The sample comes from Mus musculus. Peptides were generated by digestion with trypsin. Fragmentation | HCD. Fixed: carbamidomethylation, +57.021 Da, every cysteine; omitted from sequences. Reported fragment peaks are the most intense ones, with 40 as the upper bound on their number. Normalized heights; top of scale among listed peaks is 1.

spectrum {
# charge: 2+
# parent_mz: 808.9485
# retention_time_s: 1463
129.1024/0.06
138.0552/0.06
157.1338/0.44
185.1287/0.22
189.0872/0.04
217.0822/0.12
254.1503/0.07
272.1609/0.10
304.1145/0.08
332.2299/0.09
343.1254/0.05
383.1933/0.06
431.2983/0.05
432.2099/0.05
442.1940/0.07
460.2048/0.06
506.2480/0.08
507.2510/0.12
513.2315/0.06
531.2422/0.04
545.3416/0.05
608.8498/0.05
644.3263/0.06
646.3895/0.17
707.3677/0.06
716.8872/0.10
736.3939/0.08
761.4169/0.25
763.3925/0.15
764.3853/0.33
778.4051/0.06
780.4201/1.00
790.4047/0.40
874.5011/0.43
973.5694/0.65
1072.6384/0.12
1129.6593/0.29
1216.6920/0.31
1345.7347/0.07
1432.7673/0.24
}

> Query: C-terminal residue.
Lysine, symbol K.

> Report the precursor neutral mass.
1615.882 Da, obtained as 2 × (m/z − 1.00728).

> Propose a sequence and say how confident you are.
AISESGVVIN[+0.9840]TNVGKK
Match confidence: 0.99

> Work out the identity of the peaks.
129.10 y(1)-H2O | 157.13 a(2) | 185.13 b(2) | 189.09 int. SE-CO | 217.08 int. SE | 254.15 b(3)-H2O | 272.16 b(3) | 304.11 int. SES | 332.23 y(3) | 383.19 b(4)-H2O | 431.30 y(4) | 545.34 y(5) | 608.85 y(12) 2+ | 644.33 b(7) | 646.39 y(6) | 716.89 y(14) 2+ | 761.42 y(7) | 874.50 y(8) | 973.57 y(9) | 1072.64 y(10) | 1129.66 y(11) | 1216.69 y(12) | 1345.73 y(13) | 1432.77 y(14)